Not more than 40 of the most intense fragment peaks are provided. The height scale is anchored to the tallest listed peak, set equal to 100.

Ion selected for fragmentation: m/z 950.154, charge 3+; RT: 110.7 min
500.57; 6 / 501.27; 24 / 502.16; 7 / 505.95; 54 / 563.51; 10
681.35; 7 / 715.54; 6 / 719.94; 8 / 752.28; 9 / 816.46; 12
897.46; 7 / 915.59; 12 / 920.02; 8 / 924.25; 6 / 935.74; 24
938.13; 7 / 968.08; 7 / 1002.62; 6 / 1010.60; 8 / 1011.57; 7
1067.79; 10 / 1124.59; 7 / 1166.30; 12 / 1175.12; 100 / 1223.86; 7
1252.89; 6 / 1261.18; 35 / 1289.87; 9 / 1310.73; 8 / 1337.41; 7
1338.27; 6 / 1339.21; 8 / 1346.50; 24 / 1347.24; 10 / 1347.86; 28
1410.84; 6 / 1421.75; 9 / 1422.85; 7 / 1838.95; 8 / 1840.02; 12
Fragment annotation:
501.27,b3
502.16,b3+i
505.95,y9^2
563.51,y10^2
681.35,y6-NH3
715.54,b5
719.94,y13^2
816.46,b6
915.59,b7
920.02,b15^2
924.25,y16^2
1002.62,b8
1010.60,y9
1011.57,y9+i
1067.79,y19^2
1410.84,b11
1421.75,y13-NH3
1422.85,y13-NH3+i
1838.95,b15
Rank 1: (tmt)-VGDTLTVSFTC(cam)PSEDLQAGVNRPR, probability 90%
Calculated mass: 2847.4388 Da
Matched intensity: 39%
Protein: Outer membrane protein (PAPYR_5865, A0ABQ8UGU1)
Residues: 11518-11541
Precursor neutral mass: 2847.440 Da

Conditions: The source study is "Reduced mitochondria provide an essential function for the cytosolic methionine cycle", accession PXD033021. The material is from Paratrimastix pyriformis. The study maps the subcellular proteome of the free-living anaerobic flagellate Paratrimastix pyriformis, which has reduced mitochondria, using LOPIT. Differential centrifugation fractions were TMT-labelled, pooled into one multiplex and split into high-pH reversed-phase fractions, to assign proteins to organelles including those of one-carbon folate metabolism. Recorded for this sample: material: cells; tmt channels: differential centrifugation subcellular fractions (LOPIT). The digestion used trypsin. Peptides were fragmented with CID and the spectra were recorded on Orbitrap Fusion. MS2 resolution: low (0.5 m/z tolerance).